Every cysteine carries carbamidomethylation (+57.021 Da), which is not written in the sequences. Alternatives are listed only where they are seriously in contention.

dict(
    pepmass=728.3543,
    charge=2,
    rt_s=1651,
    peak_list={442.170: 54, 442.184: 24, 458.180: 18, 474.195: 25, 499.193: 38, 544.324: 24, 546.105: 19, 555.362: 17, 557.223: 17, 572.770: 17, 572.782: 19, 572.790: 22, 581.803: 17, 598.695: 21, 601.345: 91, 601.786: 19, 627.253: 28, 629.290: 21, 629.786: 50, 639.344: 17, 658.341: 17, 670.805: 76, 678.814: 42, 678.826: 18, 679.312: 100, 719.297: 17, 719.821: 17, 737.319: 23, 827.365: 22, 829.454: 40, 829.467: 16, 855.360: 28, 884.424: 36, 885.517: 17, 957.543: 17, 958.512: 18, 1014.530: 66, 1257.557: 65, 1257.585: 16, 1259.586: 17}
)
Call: VVY[Phospho]GGADIGQQIR 99%
Modified residues: phosphorylation on Y3
Formula: C60H99N18O22P
Theoretical neutral mass: 1454.6919 Da
Matched intensity: 42%
Backbone bonds with an ion: 7 of 12
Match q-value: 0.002
Precursor neutral mass: 1454.694 Da
Order taken from the database: G5-A6, D7-I8, Q10-R13
Assignments: 601.345 y5 | 1014.530 y10 | 1257.557 y11 | 442.170 b3 | 678.814 y12++ | 829.454 y7 | 499.193 b4 | 855.360 b8 | 627.253 b6 | 544.324 y4 | 827.365 a8 | 629.290 y11++

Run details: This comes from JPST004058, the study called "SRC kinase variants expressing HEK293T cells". The sample analysed here came from Homo sapiens. Conditions of this sample: strain: HEK293T; material: cell lysate; extract: TiO2 phosphopeptide enrichment. Digested with trypsin.